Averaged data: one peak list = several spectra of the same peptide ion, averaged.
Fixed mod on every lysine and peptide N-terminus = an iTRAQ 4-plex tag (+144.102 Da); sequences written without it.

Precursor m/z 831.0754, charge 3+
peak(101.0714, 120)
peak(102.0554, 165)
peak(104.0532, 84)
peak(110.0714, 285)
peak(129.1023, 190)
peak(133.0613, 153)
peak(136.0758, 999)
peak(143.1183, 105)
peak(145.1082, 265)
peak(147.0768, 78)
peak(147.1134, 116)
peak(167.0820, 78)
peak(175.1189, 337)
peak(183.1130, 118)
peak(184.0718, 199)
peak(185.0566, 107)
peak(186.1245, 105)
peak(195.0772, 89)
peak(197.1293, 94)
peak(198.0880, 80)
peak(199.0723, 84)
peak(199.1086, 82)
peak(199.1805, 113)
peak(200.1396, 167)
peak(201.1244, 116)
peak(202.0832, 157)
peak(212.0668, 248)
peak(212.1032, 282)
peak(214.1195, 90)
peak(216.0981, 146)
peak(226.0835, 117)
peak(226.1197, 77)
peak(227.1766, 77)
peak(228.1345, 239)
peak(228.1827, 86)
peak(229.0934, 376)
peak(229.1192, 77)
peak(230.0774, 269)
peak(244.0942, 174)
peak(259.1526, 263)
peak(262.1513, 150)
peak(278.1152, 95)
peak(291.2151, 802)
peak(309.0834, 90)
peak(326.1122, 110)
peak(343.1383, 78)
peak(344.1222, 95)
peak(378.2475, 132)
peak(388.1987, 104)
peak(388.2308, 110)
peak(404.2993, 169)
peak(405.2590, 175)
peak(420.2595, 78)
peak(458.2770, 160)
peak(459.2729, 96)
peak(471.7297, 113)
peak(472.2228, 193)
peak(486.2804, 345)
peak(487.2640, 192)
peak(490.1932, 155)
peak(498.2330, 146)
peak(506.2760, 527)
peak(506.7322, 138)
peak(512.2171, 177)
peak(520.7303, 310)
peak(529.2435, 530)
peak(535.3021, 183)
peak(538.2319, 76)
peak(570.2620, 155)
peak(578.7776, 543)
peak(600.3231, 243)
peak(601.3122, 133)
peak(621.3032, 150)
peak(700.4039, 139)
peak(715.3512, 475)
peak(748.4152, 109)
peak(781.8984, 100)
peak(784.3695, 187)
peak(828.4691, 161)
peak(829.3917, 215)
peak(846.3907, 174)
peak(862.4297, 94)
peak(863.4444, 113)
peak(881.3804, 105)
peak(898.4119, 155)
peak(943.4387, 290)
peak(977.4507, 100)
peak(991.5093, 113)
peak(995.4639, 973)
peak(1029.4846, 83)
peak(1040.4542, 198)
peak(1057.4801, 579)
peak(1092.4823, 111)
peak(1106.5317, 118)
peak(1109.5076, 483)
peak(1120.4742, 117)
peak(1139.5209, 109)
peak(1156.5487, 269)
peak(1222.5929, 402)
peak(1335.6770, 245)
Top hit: NINNDNNNVILNPNYDMISR
Match confidence: 0.99
Could also be: none found
Modifications: only the fixed ones; Molecular formula: C101[13C]3H167N32[15N]O36S; Intensity explained: 55%; Residues whose order the peaks leave open: I2-N3, M17-I18
Peak identities: 175.12 (y1), 262.15 (y2), 506.28 (y4), 621.30 (y5), 784.37 (y6), 898.41 (y7), 995.46 (y8), 498.23 (y8^2), 1109.51 (y9), 1222.59 (y10), 1335.68 (y11), 259.15 (b1), 486.28 (b3), 600.32 (b4), 715.35 (b5), 829.39 (b6), 943.44 (b7), 1057.48 (b8), 1156.55 (b9), 881.38 (y7-NH3), 977.45 (y8-H2O), 1092.48 (y9-NH3), 1040.45 (b8-NH3), 1139.52 (b9-NH3), 1029.48 (a8), 183.11 (internal-IS-H2O), 186.12 (internal-NV-CO), 199.18 (internal-IL-CO), 200.14 (internal-IN-CO), 201.12 (internal-IS), 202.08 (internal-ND-CO), 212.10 (internal-NP), 214.12 (internal-NV), 227.18 (internal-IL), 228.13 (internal-IN), 229.09 (internal-NN), 230.08 (internal-ND), 278.12 (internal-NY), 343.14 (internal-NNN), 344.12 (internal-NND), 490.19 (internal-PNYD), 104.05 (Imm-M), 136.08 (Imm-Y), 145.11 (tag ion)

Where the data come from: Sample species: Plasmodium falciparum. Fragmentation type: HCD.